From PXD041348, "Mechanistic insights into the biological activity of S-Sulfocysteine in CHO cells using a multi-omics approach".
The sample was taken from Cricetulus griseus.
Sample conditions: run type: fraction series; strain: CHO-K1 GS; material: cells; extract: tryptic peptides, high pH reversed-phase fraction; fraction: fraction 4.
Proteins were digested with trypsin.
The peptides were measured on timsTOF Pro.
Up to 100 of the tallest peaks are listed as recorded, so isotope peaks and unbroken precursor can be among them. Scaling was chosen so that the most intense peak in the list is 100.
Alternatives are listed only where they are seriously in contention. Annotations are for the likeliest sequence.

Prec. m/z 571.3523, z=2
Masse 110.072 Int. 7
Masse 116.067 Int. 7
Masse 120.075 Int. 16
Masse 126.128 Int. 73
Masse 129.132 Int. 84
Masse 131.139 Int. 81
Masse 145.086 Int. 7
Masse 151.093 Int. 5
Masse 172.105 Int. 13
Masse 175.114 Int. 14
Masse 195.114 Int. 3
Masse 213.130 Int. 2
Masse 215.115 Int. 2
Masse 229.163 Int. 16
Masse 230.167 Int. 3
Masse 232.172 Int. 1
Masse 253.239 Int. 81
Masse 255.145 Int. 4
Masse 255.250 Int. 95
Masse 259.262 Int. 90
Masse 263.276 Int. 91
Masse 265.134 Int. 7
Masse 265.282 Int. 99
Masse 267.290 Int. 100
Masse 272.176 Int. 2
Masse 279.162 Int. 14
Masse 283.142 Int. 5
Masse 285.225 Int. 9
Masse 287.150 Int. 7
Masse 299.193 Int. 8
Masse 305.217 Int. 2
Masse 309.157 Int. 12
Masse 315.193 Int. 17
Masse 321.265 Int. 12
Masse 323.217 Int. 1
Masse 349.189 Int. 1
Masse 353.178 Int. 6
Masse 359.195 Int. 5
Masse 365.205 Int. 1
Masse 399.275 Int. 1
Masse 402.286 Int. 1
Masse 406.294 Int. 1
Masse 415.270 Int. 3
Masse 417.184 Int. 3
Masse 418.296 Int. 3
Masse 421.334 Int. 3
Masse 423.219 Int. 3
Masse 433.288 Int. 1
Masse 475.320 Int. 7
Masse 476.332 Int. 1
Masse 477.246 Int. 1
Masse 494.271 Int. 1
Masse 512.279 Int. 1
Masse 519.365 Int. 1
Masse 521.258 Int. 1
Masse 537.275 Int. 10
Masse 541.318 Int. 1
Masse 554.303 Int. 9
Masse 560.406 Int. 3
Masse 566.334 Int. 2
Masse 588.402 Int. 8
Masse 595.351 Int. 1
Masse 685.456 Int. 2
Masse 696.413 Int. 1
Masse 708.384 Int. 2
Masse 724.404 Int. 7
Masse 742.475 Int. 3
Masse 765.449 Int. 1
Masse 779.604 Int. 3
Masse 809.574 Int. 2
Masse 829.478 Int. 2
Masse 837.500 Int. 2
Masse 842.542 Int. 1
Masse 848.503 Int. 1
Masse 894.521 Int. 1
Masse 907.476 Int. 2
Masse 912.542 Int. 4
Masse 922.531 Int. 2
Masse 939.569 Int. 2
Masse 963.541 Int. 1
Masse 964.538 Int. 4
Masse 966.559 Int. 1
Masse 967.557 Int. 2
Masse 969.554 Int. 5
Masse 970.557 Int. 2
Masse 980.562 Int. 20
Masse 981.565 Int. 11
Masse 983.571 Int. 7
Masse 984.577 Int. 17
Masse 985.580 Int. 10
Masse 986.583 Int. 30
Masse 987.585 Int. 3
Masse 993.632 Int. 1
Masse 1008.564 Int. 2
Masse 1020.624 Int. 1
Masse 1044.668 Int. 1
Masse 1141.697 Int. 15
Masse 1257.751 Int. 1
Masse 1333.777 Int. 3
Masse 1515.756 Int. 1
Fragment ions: reporter ion (126.128) | reporter ion (129.132) | reporter ion (131.139) | y2-NH3 (255.145) | y2 (272.176) | b1 (418.296) | b2 (475.320) | y5-NH3 (537.275) | y5 (554.303) | a3 (560.406) | b3 (588.402) | b4 (685.456) | y7 (724.404) | b5 (742.475) | p (1141.697)
Sequence: [TMTpro]-LGLPGQPR (very likely)
Formula: C45[13C]7H89N13[15N]2O13 | Share of listed intensity explained: 25% | Cleavages seen: 6 of 7 | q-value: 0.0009 | Species: Cricetulus griseus | Neutral mass: 1140.690 Da